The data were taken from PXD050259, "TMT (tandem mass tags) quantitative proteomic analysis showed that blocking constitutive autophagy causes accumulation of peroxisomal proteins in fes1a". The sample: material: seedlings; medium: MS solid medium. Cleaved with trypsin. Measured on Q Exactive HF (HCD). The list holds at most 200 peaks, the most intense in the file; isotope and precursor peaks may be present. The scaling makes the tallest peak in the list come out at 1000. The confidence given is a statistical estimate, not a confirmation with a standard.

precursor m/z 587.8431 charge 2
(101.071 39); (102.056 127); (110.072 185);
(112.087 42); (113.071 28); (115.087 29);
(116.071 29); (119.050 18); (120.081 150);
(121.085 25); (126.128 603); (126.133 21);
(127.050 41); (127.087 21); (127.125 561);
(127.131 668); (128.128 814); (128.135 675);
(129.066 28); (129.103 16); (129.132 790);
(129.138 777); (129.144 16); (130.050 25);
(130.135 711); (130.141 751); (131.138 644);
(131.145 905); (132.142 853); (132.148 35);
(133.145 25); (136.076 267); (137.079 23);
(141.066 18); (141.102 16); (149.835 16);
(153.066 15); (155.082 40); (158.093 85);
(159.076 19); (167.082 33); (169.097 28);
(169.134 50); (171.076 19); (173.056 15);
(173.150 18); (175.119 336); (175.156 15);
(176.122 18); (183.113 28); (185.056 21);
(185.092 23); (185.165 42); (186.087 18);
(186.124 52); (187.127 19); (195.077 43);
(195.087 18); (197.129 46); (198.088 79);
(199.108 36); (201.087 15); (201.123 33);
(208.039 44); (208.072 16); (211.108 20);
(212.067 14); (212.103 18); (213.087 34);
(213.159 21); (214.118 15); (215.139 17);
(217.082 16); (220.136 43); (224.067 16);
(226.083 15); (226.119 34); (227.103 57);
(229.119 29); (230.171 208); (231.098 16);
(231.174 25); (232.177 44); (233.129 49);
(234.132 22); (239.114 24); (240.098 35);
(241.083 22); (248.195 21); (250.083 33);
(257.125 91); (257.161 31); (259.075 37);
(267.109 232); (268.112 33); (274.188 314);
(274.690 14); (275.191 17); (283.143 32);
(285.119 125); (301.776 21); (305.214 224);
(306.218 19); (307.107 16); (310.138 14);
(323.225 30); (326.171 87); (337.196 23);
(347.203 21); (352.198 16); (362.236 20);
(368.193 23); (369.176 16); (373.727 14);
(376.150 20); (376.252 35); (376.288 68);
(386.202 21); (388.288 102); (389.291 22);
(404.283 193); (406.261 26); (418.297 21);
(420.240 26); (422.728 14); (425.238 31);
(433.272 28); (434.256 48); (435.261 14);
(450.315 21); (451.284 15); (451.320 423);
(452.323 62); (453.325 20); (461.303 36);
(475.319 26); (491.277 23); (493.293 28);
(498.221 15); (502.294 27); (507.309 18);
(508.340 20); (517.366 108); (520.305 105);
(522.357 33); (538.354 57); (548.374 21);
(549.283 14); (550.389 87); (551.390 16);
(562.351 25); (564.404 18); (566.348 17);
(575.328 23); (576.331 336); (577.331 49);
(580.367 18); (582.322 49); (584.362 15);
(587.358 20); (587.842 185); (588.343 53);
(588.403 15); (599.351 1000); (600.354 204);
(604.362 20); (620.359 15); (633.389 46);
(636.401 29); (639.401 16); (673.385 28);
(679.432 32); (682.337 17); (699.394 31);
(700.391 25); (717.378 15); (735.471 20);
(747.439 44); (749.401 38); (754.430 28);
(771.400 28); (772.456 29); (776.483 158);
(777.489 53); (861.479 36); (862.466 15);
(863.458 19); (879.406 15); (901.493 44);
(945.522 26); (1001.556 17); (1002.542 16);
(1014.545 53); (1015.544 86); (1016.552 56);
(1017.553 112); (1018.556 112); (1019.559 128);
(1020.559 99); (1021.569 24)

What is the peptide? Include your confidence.
(tmtpro)-VGDPVEVR (very strong, 99%)

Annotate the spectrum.
175.119 is y1, 274.188 is y2, 502.294 is y4, 599.351 is y5, 771.400 is y7, 386.202 is y7²⁺, 404.283 is b1, 461.303 is b2, 576.331 is b3, 673.385 is b4, 772.456 is b5, 901.493 is b6, 158.093 is y1-NH3, 257.161 is y2-NH3, 582.322 is y5-NH3, 376.288 is a1, 587.842 is parent²⁺, 326.171 is int(PVE), 369.176 is int(GDPV), 425.238 is int(PVEV), 102.056 is immonium E, 112.087 is immonium R-NH3, 305.214 is intact tag, 126.128 is reporter, 126.133 is reporter, 127.125 is reporter, 127.131 is reporter, 128.128 is reporter, 128.135 is reporter, 129.132 is reporter, 129.138 is reporter, 129.144 is reporter, 130.135 is reporter, 130.141 is reporter, 131.138 is reporter, 131.145 is reporter, 132.142 is reporter, 132.148 is reporter, 133.145 is reporter, 176.122 is y1 M+1, 275.191 is y2 M+1, 306.218 is intact tag M+1, 577.331 is b3 M+1, 588.343 is parent²⁺ M+1, 600.354 is y5 M+1

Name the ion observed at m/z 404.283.
Peak m/z 404.283 -> b1: the first residue (V), charge 1+.

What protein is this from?
Heat shock 70 kDa protein 14 (HSP70-14, Q9S7C0), residues 686 to 693 (shared; other genes: 7).